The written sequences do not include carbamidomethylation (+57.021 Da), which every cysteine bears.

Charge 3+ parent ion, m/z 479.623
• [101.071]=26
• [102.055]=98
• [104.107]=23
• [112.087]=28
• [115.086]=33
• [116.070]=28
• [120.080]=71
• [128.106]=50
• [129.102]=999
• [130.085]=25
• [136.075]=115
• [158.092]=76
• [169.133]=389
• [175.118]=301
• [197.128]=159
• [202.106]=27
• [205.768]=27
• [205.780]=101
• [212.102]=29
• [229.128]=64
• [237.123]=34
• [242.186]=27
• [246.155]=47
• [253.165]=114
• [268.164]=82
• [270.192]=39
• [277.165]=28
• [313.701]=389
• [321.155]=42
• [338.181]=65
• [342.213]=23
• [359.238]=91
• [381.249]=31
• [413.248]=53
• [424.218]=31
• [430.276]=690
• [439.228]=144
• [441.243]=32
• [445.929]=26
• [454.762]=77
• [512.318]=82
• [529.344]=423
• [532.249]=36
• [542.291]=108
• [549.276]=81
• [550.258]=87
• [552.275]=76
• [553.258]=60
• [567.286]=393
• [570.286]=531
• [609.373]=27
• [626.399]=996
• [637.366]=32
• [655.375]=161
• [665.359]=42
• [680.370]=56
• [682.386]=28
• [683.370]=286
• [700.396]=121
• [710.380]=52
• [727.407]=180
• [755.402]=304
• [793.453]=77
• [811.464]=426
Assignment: [Acetyl]-LREELKPVALAR [99%]
Calculated monoisotopic mass: 1435.8511 Da
Share of listed intensity explained: 64%
Bonds covered: 9 of 11
Organism: Mus musculus
Measured neutral mass: 1435.847 Da
Annotation: 102.055 imm. E, 112.087 imm. R-NH3, 128.106 a1, 158.092 y1-NH3, 169.133 internal PV-CO, 175.118 y1, 197.128 internal PV, 229.128 y2-NH3, 242.186 internal LK, 246.155 y2, 268.164 internal PVA, 313.701 y6 2+, 342.213 y3-NH3, 359.238 y3, 381.249 internal PVAL, 413.248 a3, 424.218 b3-NH3, 430.276 y4, 441.243 b3, 454.762 b7 2+, 512.318 y5-NH3, 529.344 y5, 542.291 a4, 552.275 b4-H2O, 553.258 b4-NH3, 570.286 b4, 609.373 y6-NH3, 626.399 y6, 655.375 a5, 665.359 b5-H2O, 683.370 b5, 793.453 b6-H2O, 811.464 b6

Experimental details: Derived from Mus musculus. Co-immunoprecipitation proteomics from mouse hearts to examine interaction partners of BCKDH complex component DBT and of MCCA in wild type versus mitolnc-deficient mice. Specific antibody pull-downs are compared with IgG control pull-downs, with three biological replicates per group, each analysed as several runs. Sample details: genotype: wild type; treatment: anti-DBT antibody pull-down. The proteins had been digested by trypsin. The spectra come from Q Exactive, and fragmentation was by HCD.